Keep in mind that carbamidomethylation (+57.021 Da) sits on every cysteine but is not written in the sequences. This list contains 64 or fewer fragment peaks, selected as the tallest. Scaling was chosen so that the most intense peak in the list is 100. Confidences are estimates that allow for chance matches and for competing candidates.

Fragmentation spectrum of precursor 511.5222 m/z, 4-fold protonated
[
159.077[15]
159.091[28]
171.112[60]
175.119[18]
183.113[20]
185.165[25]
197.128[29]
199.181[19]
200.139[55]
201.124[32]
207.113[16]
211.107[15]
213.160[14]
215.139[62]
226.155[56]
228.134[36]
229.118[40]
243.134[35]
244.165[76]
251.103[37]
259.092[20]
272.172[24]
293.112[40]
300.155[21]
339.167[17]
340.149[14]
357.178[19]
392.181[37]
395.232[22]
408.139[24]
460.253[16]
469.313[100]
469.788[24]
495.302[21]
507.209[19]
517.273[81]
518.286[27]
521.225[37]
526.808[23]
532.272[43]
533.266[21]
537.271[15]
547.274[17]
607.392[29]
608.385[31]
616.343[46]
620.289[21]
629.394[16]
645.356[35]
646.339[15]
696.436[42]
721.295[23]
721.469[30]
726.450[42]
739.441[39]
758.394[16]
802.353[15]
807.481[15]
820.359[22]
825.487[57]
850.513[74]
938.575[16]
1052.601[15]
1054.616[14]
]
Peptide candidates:
* IDYEVEEINLENIPKPK (confidence 99%)
PTMs: none
Chemical formula: C92H147N21O31
Precursor error: +1.2 ppm
Bond coverage: 10 of 16
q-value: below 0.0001
Neutral mass: 2042.060 Da
What each peak is:
a2 201.124
b2-H2O 211.107
y2-H2O 226.155
b2 229.118
y2 244.165
internal EIN-H2O 339.167
internal EIN 357.178
b3 392.181
internal DYE 408.139
y4 469.313
y8^2 469.788
internal DYEV 507.209
y9-NH3^2 518.286
b4 521.225
y9^2 526.808
b5 620.289
y6 696.436
y7-H2O 807.481
y7 825.487
y8 938.575
y9 1052.601

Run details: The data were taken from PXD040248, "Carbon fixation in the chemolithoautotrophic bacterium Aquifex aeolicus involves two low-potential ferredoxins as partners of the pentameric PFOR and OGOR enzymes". Sampled organism(s): Aquifex aeolicus. Conditions of this sample: strain: VF5; material: cells; medium: SME mineral medium with thiosulfate under H2/CO2; time: late exponential phase; extract: total protein extract (5% SDS), S-Trap digestion. Proteins were cut into peptides with trypsin. How were the spectra acquired? On Q Exactive, using HCD.